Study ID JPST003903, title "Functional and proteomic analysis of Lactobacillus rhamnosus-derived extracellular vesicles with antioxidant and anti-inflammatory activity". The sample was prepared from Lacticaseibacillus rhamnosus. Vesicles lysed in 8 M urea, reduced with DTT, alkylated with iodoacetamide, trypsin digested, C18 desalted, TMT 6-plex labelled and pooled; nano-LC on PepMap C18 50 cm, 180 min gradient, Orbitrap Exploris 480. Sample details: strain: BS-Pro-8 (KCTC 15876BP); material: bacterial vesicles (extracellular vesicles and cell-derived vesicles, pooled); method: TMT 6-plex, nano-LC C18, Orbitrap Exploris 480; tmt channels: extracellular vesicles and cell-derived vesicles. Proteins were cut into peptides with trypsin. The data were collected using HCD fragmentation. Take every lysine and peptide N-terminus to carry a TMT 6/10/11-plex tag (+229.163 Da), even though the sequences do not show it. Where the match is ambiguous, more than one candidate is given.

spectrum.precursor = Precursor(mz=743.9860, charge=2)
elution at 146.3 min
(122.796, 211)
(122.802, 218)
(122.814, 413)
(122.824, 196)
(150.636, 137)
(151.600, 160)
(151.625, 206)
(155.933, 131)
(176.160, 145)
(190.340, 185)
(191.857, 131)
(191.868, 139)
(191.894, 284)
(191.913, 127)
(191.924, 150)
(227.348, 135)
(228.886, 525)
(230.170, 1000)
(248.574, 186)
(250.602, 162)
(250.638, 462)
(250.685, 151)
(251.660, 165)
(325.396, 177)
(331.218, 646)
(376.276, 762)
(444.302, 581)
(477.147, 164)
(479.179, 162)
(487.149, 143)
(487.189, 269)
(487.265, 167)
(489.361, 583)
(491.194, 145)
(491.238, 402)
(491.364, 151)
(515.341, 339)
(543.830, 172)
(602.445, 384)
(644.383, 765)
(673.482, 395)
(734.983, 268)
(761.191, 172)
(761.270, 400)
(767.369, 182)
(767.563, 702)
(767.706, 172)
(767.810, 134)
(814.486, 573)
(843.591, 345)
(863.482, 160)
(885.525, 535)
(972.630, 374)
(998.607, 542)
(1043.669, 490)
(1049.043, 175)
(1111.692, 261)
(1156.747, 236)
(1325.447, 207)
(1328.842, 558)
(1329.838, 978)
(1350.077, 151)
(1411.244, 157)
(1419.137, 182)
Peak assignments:
376.28,y1 +K
489.36,y2 +L
602.45,y3 +L
673.48,y4 +A
843.59,y6 +VA
972.63,y7 +E
1043.67,y8 +A
1156.75,y9 +I
331.22,b1 +T
444.30,b2 +I
515.34,b3 +A
644.38,b4 +E
814.49,b6 +VA
885.53,b7 +A
998.61,b8 +L
1111.69,b9 +L
734.98,precursor-H2O++
230.17,whole tag
Candidate peptides:
1) TIAEVAALLK (near certain)
Modifications: only the fixed ones
Molecular formula: C63[13C]8H125N13[15N]2O18
Calculated mass: 1485.9536 Da
Error: +2.6 ppm
Explained intensity: 45%
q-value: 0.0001
Protein: Proline--tRNA ligase (proS, A0A853J1Y7)
Position in protein: 262-271
Organism: Lacticaseibacillus rhamnosus
Precursor neutral mass: 1485.957 Da
Order taken from the database: V5-A6